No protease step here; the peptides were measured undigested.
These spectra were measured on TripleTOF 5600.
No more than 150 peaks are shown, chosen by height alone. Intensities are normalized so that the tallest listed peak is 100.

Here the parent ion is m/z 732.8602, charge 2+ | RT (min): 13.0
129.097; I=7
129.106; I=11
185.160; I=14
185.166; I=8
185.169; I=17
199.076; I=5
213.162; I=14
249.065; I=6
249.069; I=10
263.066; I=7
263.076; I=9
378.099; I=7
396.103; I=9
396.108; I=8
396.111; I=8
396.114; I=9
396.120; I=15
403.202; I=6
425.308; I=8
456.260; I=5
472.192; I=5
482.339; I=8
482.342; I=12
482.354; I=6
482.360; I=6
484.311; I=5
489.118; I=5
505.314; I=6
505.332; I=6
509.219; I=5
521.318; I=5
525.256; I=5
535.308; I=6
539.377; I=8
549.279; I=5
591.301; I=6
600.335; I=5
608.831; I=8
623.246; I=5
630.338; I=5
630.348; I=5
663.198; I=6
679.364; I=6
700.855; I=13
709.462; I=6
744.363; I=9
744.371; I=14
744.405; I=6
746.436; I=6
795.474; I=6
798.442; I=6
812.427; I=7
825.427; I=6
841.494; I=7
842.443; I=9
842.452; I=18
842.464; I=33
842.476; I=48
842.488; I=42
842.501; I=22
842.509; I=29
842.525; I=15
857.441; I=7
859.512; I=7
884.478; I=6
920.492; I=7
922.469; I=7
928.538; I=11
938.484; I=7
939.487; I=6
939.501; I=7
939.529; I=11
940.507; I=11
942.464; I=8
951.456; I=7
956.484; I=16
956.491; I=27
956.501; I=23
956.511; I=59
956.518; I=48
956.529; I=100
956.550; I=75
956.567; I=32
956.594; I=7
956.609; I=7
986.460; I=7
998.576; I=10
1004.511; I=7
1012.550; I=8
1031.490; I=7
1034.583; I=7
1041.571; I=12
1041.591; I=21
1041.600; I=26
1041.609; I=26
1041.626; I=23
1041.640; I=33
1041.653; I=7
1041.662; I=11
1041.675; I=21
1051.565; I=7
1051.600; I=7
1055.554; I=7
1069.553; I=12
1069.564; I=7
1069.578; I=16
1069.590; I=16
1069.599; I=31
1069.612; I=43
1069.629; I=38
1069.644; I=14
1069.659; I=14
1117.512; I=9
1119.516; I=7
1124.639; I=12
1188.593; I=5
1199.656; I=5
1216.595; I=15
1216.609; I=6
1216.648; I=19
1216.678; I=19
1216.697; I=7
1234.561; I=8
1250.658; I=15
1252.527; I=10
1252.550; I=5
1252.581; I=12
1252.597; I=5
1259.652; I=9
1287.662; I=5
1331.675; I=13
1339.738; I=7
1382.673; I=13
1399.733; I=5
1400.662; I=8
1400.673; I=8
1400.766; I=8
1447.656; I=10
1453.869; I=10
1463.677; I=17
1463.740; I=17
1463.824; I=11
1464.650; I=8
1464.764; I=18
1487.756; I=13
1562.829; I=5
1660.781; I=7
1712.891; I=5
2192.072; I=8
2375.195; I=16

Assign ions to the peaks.
b8 842.476, b9 956.518, b10 1069.599, a10 1041.609, b11 1216.648, b2 213.162, b12 1331.675, precursor-CH4SO 2+ 700.855, b4 482.342, y2 249.069, y11 1252.527, y11-H2O 1234.561, b11 2+ 608.831, b5 539.377, a2 185.166, y3 396.108, b9-H2O 938.484, y3-H2O 378.099, b10-H2O 1051.565, b9-NH3 939.501, b8-NH3 825.427, b7-H2O 709.462, b10 2+ 535.308, b9-H2O isotope 939.487, y5 623.246, b11-NH3 1199.656

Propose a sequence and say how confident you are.
IVLRGSTDNLM[+15.9949]DD
Posterior probability: 99%